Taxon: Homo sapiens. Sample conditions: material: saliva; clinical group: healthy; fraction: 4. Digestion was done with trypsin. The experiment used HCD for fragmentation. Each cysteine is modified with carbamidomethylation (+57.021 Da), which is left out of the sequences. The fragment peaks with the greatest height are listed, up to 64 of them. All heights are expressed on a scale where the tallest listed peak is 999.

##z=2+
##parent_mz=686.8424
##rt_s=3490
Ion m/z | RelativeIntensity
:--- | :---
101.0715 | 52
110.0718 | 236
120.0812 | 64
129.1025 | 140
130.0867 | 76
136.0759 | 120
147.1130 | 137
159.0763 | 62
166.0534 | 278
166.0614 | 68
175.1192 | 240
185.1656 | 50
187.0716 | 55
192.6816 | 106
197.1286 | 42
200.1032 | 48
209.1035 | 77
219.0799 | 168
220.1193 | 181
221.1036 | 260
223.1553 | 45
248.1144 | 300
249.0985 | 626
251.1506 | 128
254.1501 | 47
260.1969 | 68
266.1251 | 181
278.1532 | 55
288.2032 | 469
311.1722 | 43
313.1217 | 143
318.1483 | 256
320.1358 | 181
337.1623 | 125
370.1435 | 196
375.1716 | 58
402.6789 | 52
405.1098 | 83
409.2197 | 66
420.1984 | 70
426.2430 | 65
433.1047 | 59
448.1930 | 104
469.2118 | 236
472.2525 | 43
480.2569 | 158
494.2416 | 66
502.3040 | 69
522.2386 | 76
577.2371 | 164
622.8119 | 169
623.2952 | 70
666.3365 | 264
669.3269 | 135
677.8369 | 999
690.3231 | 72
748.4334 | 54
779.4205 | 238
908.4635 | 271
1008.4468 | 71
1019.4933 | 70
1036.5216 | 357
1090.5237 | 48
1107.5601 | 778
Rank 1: QHAQELWAAYR 0.99
PTMs: none | Monoisotopic mass: 1371.6684 Da | Precursor error: +1.4 ppm | Share of listed intensity explained: 58% | Protein's organism: Homo sapiens | Precursor neutral mass: 1371.670 Da
Annotation: a1 101.07 | imm. H 110.07 | imm. Y 136.08 | y1 175.12 | internal AQ 200.10 | internal HA 209.10 | b2-H2O 248.11 | b2-NH3 249.10 | b2 266.13 | b3-NH3 320.14 | b3 337.16 | y3 409.22 | b4-NH3 448.19 | y4 480.26 | b5-NH3 577.24 | y10++ 622.81 | y5 666.34 | p-H2O++ 677.84 | b6-NH3 690.32 | y6 779.42 | y7 908.46 | y8-NH3 1019.49 | y8 1036.52 | y9-NH3 1090.52 | y9 1107.56